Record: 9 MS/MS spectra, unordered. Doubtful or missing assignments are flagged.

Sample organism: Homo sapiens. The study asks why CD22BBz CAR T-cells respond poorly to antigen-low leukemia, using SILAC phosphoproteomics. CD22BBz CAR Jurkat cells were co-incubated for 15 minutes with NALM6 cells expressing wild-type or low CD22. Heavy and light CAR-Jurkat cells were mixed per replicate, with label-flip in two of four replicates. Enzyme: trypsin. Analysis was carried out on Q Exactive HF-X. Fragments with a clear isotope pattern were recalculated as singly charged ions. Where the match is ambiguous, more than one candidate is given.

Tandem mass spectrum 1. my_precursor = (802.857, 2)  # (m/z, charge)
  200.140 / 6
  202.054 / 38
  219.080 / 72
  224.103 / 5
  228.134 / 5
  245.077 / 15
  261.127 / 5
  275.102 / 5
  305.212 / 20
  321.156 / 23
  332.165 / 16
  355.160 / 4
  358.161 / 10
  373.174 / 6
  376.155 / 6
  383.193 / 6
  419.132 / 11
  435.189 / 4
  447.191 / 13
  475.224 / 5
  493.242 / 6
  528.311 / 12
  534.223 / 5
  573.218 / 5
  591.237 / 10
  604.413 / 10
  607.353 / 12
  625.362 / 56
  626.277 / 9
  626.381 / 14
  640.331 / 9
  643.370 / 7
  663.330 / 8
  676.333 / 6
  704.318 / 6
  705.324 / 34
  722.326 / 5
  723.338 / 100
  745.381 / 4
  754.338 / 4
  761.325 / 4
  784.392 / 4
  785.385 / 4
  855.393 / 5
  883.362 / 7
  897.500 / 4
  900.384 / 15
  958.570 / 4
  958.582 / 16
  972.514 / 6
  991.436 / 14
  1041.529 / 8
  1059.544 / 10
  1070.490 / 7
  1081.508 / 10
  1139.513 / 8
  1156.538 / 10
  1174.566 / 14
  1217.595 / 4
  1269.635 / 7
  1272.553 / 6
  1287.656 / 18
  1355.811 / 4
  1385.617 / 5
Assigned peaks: nothing assigned
Shortlist: no confident match
Measured neutral mass: 1603.699 Da

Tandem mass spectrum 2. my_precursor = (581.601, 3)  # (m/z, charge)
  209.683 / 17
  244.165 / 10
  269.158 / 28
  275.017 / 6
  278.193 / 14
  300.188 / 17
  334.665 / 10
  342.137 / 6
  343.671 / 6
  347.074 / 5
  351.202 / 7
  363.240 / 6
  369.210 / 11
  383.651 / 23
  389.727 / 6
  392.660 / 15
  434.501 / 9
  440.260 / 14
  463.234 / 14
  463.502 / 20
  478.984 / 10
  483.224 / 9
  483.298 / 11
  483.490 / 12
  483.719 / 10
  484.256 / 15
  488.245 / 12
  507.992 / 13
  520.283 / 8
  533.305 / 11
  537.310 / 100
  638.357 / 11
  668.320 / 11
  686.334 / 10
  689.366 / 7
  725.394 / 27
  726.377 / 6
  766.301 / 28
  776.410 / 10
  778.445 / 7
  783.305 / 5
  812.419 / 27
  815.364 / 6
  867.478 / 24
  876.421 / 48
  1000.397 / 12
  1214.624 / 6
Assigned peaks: 537.310 y5 | 766.301 b6-H2O | 269.158 y5^2+ | 812.419 y8 | 725.394 y7 | 383.651 b6-H2O^2+ | 300.188 b2 | 392.660 b6^2+ | 440.260 y4 | 1000.397 b8-H2O | 369.210 b3-H3PO4 | 638.357 y6 | 686.334 b6-H3PO4 | 520.283 y5-NH3 | 342.137 b5^2+ | 343.671 b6-H3PO4^2+
Shortlist:
* R(+6)HS(ph)SETFSSTPSATR(+6) (prob. 70%)
* R(+6)HSS(ph)ETFSSTPSATR(+6) (prob. 25%)
Measured neutral mass: 1741.781 Da

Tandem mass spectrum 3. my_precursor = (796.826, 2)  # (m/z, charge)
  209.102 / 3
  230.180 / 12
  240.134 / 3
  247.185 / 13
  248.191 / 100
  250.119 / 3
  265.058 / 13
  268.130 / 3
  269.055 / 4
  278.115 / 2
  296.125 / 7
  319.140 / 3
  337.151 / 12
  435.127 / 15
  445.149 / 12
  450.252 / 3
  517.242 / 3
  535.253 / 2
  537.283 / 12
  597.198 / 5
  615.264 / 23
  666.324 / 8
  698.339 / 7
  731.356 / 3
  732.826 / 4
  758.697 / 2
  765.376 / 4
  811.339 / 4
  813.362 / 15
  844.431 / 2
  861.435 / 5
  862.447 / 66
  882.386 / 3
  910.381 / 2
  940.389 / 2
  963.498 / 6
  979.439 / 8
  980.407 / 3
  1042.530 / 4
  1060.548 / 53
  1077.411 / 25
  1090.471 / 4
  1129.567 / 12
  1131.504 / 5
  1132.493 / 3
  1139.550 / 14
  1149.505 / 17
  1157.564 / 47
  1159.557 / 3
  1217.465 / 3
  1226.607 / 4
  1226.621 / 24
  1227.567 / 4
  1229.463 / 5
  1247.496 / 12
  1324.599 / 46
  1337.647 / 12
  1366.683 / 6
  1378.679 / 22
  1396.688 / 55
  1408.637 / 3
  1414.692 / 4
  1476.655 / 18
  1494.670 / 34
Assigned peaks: 248.191 y2 | 862.447 y8 | 1060.548 y10 | 1324.599 y12 | 1226.621 y12-H3PO4 | 615.264 internal-PVESSD | 435.127 b4-H3PO4 | 265.058 internal-PS(ph) | 537.283 y5 | 1129.567 y11-H3PO4 | 230.180 y2-H2O | 1247.496 b12-H3PO4 | 666.324 y6 | 963.498 y9 | 269.055 b2 | 1042.530 y10-H2O | 268.130 b3-H3PO4 | 1408.637 y13-NH3 | 450.252 y4 | 844.431 y8-H2O
Shortlist:
* S(ph)TPS(ph)PTPVESSDPK(+4) (prob. 70%)
* ST(ph)PS(ph)PTPVESSDPK(+4) (prob. 25%)
Measured neutral mass: 1591.637 Da

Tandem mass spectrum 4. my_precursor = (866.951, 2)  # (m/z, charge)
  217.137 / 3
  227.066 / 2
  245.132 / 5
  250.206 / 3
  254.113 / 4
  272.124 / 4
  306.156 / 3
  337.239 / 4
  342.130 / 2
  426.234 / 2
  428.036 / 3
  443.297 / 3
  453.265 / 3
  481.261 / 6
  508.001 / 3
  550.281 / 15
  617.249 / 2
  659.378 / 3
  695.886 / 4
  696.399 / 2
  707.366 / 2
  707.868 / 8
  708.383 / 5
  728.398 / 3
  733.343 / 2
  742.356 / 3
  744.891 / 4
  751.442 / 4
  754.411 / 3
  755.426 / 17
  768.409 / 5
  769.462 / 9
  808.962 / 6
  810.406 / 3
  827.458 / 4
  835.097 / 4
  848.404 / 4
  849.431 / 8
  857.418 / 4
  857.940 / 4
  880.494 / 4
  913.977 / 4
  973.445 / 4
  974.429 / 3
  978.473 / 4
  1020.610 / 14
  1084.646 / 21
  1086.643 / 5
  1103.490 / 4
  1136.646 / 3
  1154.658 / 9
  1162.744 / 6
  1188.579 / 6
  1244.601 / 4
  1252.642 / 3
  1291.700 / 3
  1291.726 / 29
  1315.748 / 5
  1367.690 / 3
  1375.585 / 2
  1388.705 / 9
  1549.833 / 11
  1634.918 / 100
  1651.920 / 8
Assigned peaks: 1291.726 y12-H3PO4 | 755.426 y7 | 550.281 b5-H3PO4 | 1154.658 y11-H3PO4 | 481.261 b4 | 245.132 b2 | 857.940 precursor-H2O^2+ | 695.886 y13-H3PO4^2+ | 744.891 y13^2+ | 978.473 b8 | 337.239 y3 | 880.494 b8-H3PO4 | 453.265 a4 | 742.356 b13^2+ | 250.206 y2 | 1252.642 y11 | 810.406 y14^2+ | 217.137 a2 | 733.343 b13-H2O^2+
Shortlist:
* IMVHS(ph)PTK(+4)PASYSVK(+4) (prob. 95%)
Measured neutral mass: 1731.887 Da

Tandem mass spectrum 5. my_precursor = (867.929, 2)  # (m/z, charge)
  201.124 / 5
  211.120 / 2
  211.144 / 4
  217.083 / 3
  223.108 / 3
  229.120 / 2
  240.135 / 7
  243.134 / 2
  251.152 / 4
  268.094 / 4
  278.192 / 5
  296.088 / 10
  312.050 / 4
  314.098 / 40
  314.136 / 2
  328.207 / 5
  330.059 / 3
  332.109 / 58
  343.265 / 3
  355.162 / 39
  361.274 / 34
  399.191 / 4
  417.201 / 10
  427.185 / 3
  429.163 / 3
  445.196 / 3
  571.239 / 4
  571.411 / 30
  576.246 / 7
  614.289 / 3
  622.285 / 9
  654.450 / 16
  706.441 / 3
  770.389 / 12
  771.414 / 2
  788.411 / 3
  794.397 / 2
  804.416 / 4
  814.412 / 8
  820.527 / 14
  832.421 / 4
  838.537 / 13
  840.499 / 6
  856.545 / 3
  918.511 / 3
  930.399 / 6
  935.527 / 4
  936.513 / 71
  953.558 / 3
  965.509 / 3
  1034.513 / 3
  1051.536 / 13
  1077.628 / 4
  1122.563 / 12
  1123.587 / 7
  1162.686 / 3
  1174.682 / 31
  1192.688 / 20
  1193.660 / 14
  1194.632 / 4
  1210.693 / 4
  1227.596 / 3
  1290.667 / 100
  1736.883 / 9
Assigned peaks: 1290.667 y12 | 936.513 y8 | 332.109 b3 | 314.098 b3-H2O | 355.162 internal-PAAD | 361.274 y3 | 571.411 y5 | 1192.688 y12-H3PO4 | 654.450 y6-H3PO4 | 838.537 y8-H3PO4 | 1051.536 y9 | 1122.563 y10 | 417.201 a4 | 576.246 internal-PST(ph)PI | 240.135 internal-PAA | 201.124 internal-DL-CO | 211.144 internal-LP | 427.185 b4-H2O | 953.558 y9-H3PO4 | 918.511 y8-H2O | 445.196 b4 | 217.083 b2 | 343.265 y3-H2O | 1034.513 y9-NH3 | 794.397 y15-H2O^2+ | 229.120 internal-DL
Shortlist:
* ESDLPAADPST(ph)PIPLK(+4) (prob. 95%)
Measured neutral mass: 1733.843 Da

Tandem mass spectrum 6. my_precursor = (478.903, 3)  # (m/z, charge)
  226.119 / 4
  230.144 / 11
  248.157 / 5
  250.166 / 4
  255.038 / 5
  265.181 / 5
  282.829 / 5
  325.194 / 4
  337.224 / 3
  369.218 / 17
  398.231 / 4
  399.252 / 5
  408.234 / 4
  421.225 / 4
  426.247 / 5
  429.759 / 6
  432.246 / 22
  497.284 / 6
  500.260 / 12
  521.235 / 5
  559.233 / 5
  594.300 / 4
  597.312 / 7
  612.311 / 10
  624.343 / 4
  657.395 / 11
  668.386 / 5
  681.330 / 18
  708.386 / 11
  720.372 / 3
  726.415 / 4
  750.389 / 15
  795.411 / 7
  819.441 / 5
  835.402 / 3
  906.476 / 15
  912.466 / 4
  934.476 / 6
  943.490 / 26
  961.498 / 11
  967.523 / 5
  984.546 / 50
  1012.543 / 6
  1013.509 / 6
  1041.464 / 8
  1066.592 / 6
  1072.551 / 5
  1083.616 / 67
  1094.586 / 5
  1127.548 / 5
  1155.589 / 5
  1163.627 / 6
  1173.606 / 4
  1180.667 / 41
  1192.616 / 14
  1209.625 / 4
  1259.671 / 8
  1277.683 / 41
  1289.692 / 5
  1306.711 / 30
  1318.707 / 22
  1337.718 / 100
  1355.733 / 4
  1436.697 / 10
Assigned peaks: 1083.616 y10 | 984.546 y9 | 1180.667 y11 | 708.386 y7 | 1066.592 y10-NH3 | 967.523 y9-NH3 | 265.181 y2 | 255.038 b2 | 248.157 y2-NH3 | 1072.551 b11-H3PO4 | 594.300 y6-NH3
Shortlist:
* SS(ph)PVNR(+6)PSSATNK(+4) (prob. 20%)
* S(ph)SPVNR(+6)PSSATNK(+4) (prob. 10%)
* another sequence or form (prob. 70%)
Measured neutral mass: 1433.687 Da

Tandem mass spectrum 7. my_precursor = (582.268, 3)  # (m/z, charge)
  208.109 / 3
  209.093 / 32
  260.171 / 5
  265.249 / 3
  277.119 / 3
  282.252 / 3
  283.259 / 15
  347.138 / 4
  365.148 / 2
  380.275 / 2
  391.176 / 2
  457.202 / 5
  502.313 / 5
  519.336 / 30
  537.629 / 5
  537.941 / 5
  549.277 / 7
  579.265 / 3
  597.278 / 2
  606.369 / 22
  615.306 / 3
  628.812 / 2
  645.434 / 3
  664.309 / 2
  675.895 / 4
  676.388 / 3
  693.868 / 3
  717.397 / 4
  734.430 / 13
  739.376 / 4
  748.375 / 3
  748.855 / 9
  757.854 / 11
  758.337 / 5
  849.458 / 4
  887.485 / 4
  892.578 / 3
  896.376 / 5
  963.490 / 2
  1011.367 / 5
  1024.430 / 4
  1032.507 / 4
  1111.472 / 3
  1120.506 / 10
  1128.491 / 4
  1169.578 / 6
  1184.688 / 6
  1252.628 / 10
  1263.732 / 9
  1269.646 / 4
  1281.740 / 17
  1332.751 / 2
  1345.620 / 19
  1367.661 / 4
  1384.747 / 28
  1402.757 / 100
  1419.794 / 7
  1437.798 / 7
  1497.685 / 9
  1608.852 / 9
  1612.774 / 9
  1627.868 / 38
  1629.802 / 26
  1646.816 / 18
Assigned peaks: 519.336 y4 | 606.369 y5 | 734.430 y6 | 757.854 y13-H3PO4^2+ | 1169.578 y10-H3PO4 | 260.171 y4^2+ | 457.202 b8-H3PO4^2+ | 1011.367 b8 | 502.313 y4-NH3 | 849.458 y7 | 717.397 y6-NH3 | 1128.491 b10-H3PO4 | 1032.507 y9-H3PO4 | 615.306 b5 | 628.812 y11-H3PO4^2+ | 963.490 y8
Shortlist:
* K(+4)EESHS(ph)NDQSPQIR(+6) (prob. 98%)
Measured neutral mass: 1743.782 Da

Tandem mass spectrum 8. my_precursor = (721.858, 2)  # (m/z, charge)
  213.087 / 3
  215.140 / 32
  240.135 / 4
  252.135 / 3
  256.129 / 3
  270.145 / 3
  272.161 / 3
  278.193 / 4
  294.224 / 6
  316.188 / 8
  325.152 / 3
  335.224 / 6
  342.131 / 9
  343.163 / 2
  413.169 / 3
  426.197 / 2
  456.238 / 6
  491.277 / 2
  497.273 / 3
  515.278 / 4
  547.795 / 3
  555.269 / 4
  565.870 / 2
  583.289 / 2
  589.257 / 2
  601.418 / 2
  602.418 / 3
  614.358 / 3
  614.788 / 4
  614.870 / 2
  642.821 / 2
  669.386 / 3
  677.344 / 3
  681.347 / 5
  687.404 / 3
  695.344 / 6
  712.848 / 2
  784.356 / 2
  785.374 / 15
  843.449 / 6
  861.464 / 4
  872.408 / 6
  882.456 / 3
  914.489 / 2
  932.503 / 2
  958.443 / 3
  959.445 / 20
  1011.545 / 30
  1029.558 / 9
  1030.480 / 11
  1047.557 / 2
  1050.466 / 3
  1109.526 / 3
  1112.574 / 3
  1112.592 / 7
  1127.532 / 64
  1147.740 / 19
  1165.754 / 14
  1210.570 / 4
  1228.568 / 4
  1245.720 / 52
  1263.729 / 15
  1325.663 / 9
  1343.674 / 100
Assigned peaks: 1127.532 y11 | 215.140 b2 | 959.445 y9 | 785.374 y7 | 1030.480 y10 | 1029.558 y11-H3PO4 | 316.188 b3 | 872.408 y8 | 335.224 y3 | 1228.568 y12 | 515.278 y11-H3PO4^2+ | 1210.570 y12-H2O | 614.788 y12^2+ | 861.464 y9-H3PO4 | 555.269 y11-H2O^2+ | 252.135 internal-TPA-H2O | 256.129 internal-PAS | 270.145 internal-TPA | 687.404 y7-H3PO4 | 1109.526 y11-H2O | 712.848 precursor-H2O^2+ | 932.503 y10-H3PO4 | 343.163 internal-PASS | 589.257 y5 | 491.277 y5-H3PO4
Shortlist:
* TLTPASSPVSS(ph)PSK(+4) (prob. 75%)
* TLTPASSPVS(ph)SPSK(+4) (prob. 25%)
Measured neutral mass: 1441.701 Da

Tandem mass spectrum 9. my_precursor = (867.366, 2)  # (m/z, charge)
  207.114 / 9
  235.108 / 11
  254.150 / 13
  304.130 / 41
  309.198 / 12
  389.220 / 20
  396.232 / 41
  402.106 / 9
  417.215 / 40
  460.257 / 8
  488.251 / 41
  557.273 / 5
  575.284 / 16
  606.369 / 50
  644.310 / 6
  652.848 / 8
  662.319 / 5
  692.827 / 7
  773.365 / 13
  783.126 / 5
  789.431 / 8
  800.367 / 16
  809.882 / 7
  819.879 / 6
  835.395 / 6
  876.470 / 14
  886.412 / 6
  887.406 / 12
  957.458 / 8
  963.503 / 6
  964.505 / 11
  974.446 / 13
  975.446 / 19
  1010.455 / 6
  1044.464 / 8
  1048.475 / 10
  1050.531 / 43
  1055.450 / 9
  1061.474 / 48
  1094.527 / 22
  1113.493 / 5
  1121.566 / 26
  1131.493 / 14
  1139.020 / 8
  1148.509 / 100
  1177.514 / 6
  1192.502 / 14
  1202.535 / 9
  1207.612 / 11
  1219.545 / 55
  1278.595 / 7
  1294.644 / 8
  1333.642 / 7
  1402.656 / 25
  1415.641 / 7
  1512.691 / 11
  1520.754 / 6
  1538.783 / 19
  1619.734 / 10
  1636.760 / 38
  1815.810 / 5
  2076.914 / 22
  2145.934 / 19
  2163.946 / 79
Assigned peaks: 1148.509 y10 | 1219.545 y11 | 606.369 y5 | 1061.474 y9 | 1050.531 y10-H3PO4 | 396.232 y3 | 304.130 b3-H3PO4 | 488.251 b5-H3PO4 | 417.215 b4-H3PO4 | 1121.566 y11-H3PO4 | 575.284 b6-H3PO4 | 876.470 y8-H3PO4 | 773.365 y6 | 974.446 y8 | 309.198 y2 | 887.406 y7 | 235.108 b2 | 207.114 a2 | 402.106 b3 | 789.431 y7-H3PO4 | 963.503 y9-H3PO4 | 662.319 b7-H3PO4
Shortlist:
* SFS(ph)LASSSNS(ph)PISQR(+6) (prob. 80%)
* S(ph)FSLASSSNS(ph)PISQR(+6) (prob. 15%)
Measured neutral mass: 1732.717 Da